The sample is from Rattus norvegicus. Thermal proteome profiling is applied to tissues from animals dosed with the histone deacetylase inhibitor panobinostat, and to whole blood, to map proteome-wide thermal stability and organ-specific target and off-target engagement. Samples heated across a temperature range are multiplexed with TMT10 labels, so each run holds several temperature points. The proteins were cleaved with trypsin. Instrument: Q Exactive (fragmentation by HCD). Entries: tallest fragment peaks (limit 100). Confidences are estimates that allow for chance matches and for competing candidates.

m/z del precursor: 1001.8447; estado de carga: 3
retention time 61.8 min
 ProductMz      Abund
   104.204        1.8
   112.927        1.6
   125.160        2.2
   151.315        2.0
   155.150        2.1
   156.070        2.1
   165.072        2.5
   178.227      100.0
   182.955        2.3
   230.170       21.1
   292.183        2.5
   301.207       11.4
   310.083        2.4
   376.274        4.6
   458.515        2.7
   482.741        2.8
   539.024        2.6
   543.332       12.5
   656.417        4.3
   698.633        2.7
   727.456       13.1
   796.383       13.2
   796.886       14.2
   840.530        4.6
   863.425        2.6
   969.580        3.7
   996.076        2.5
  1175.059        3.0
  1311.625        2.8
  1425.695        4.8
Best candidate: [+229.1629]-ALELAIEAGAEDVREAEDEEEEK[+229.1629]
Certainty: high
Runners-up: none in contention
Mods: a TMT 6/10/11-plex tag on the N-terminus and a TMT 6/10/11-plex tag on K23
Calculated monoisotopic mass: 3002.4974 Da
Backbone bonds with an ion: 8 of 22
Protein: Translational activator of cytochrome c oxidase 1 (Taco1, B2RYT9)
Position in protein: 203-225
Peak annotations: [(376.274, "y1"), (796.383, "y11++"), (301.207, "b1"), (543.332, "b3"), (656.417, "b4"), (727.456, "b5"), (840.530, "b6"), (969.580, "b7"), (230.170, "whole tag"), (796.886, "y11++ isotope")]